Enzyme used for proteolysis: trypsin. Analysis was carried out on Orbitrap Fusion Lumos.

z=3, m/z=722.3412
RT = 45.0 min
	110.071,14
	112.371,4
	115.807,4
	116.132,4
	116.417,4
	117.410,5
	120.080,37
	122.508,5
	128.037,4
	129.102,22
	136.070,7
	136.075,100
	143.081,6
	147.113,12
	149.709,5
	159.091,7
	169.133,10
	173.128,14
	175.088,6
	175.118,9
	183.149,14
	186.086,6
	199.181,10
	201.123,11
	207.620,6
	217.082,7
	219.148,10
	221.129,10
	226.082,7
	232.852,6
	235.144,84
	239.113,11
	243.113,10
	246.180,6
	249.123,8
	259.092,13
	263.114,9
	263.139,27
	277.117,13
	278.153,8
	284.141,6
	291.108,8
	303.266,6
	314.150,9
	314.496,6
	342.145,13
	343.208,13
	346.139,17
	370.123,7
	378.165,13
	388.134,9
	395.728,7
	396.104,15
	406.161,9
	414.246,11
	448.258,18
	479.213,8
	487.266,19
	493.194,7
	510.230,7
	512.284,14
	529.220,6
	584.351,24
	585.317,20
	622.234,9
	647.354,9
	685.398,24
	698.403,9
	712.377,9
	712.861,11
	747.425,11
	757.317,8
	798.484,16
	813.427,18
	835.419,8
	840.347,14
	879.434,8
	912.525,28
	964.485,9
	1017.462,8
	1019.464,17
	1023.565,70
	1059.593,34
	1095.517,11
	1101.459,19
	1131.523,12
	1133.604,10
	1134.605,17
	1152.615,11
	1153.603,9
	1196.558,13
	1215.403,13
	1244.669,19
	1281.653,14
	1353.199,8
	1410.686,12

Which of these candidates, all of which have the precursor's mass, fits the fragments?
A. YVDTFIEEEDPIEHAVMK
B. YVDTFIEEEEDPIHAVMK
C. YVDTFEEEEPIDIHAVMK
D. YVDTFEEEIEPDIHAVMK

The answer is C, YVDTFEEEEPIDIHAVMK. Matched fragment ions of the b and y series: 7 for A, 8 for B, 14 for C and 12 for D.

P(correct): 0.99
What each peak is: 110.071 [immonium H]; 120.080 [immonium F]; 129.102 [y1-H2O+]; 136.075 [immonium Y]; 147.113 [y1+]; 235.144 [a2+]; 263.139 [b2+]; 278.153 [y2+]; 370.123 [internal-EEE-H2O]; 378.165 [b3+]; 388.134 [internal-EEE]; 406.161 [internal-FEE]; 448.258 [y4+]; 479.213 [b4+]; 493.194 [internal-DTFE]; 512.284 [y9++]; 585.317 [y5+]; 647.354 [internal-PIDIHA]; 698.403 [y6+]; 813.427 [y7+]; 1023.565 [y9+]; 1134.605 [y10-H2O+]; 1152.615 [y10+]; 1281.653 [y11+]; 1410.686 [y12+]
Likely co-fragmented peptide: SIGQFNLTGIAPAR [z=2] - 175.118 [y1+]; 201.123 [b2+]; 343.208 [y3+]; 414.246 [y4+]; 584.351 [y6+]; 685.398 [y7+]; 798.484 [y8+]; 912.525 [y9+]; 1059.593 [y10+]; 1244.669 [y12+]